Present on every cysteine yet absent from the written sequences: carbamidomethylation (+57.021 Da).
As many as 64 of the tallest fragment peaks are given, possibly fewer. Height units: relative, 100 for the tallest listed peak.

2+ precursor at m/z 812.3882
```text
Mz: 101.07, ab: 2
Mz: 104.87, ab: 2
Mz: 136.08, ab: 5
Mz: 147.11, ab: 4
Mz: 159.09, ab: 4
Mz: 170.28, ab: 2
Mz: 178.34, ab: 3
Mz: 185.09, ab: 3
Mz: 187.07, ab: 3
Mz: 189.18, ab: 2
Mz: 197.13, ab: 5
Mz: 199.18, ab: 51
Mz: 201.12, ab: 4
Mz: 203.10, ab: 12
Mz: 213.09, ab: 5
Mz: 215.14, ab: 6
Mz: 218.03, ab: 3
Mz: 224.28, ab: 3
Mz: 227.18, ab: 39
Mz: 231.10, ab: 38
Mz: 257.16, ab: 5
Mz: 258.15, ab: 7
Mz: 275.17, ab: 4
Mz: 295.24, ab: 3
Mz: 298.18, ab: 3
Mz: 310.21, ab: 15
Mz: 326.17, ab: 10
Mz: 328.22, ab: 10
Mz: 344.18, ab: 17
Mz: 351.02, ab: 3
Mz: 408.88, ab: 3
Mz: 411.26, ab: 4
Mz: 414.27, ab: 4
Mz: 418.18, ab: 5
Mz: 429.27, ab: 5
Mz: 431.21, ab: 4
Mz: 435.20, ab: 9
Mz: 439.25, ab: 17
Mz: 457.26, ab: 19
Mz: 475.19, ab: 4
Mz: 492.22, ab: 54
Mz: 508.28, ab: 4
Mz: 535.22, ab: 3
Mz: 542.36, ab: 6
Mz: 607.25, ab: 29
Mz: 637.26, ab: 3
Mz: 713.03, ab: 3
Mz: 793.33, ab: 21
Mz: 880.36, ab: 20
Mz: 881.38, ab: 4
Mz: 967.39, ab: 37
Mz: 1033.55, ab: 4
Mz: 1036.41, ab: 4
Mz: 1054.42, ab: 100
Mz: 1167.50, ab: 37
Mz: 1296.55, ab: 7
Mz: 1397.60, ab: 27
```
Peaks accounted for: 147.11 -> y1+ +K; 275.17 -> y2+ +Q; 435.20 -> y3+ +C; 492.22 -> y4+ +G; 607.25 -> y5+ +D; 793.33 -> y6+ +W; 880.36 -> y7+ +S; 967.39 -> y8+ +S; 1054.42 -> y9+ +S; 1167.50 -> y10+ +I; 1296.55 -> y11+ +E; 1397.60 -> y12+ +T; 227.18 -> b2+ +LL; 328.22 -> b3+ +T; 457.26 -> b4+ +E; 257.16 -> y2-H2O+; 258.15 -> y2-NH3+; 475.19 -> y4-NH3+; 1036.41 -> y9-H2O+; 310.21 -> b3-H2O+; 439.25 -> b4-H2O+; 199.18 -> a2+; 429.27 -> a4+; 197.13 -> internal-LT-H2O; 201.12 -> internal-IS; 203.10 -> internal-TE-CO; 213.09 -> internal-TE-H2O; 215.14 -> internal-LT; 231.10 -> internal-TE; 326.17 -> internal-LTE-H2O; 344.18 -> internal-LTE; 431.21 -> internal-TEIS; 101.07 -> immonium Q; 159.09 -> immonium W
Match: LLTEISSSWDGCQK (confident)
Molecular formula: C69H110N18O25S
Theoretical neutral mass: 1622.7610 Da
Error: +0.5 ppm
Explained intensity: 89%
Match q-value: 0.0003
Precursor neutral mass: 1622.762 Da
Order not shown by the fragments: none

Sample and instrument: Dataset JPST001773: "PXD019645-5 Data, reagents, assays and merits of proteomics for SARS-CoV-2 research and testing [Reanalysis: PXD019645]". The protease here was trypsin. Mass spectrometer: Orbitrap Fusion Lumos.